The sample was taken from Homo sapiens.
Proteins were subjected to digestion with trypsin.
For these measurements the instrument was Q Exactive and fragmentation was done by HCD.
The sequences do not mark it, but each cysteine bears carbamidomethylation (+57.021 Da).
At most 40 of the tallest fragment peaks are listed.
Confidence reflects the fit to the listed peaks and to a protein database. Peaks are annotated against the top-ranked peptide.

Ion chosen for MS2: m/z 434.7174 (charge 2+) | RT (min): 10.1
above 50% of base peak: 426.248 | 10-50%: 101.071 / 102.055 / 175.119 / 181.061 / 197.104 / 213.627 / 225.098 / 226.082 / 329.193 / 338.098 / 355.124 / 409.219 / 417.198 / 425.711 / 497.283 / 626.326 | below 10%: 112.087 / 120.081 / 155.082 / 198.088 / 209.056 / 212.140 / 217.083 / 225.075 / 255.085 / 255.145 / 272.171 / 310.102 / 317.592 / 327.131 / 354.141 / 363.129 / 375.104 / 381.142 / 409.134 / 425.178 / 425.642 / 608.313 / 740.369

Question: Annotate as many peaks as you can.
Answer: 175.119 y1 +R, 272.171 y2 +P, 329.193 y3 +G, 426.248 y4 +P, 213.627 y4++, 497.283 y5 +A, 626.326 y6 +E, 740.369 y7 +N, 255.145 y2-NH3, 409.219 y4-NH3, 608.313 y6-H2O, 225.098 b2-H2O, 226.082 b2-NH3, 354.141 b3-H2O, 355.124 b3-NH3, 425.178 b4-H2O, 101.071 a1, 425.711 precursor-H2O++, 155.082 int(PG), 102.055 Imm-E, 112.087 Imm-R-NH3

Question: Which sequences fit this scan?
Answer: QNEAPGPR
Probability: 99%

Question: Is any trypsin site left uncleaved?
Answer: No, none.